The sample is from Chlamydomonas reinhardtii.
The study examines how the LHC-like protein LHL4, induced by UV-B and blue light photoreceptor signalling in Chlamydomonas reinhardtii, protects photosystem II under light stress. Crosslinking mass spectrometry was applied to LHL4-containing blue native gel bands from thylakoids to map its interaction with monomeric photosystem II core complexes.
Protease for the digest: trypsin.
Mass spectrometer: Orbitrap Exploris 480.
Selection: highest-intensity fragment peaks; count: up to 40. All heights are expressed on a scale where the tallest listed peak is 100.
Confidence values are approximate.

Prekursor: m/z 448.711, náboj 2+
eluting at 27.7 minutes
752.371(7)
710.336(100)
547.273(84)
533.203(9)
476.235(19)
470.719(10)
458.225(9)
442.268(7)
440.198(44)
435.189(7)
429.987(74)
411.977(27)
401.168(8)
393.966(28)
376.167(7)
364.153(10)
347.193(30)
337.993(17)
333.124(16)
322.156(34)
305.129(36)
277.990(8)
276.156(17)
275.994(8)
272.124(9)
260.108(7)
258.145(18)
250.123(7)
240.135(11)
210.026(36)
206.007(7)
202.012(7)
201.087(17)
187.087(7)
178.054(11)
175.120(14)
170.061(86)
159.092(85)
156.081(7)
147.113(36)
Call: WYAEAEK
Assignment confidence: 0.99
Molecular formula: C42H57N9O13
Calculated monoisotopic mass: 895.4076 Da
Intensity explained: 54%
Cleavages seen: 6 of 6
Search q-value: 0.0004
Stretches of unproven order: none
Peak labels:
mz,ion
147.113,y1
276.156,y2
347.193,y3
476.235,y4
547.273,y5
710.336,y6
258.145,y2-H2O
458.225,y4-H2O
322.156,a2
440.198,p-NH3^2
201.087,internal AE
272.124,internal AEA
364.153,internal YAE
401.168,internal AEAE
435.189,internal YAEA
159.092,Imm-W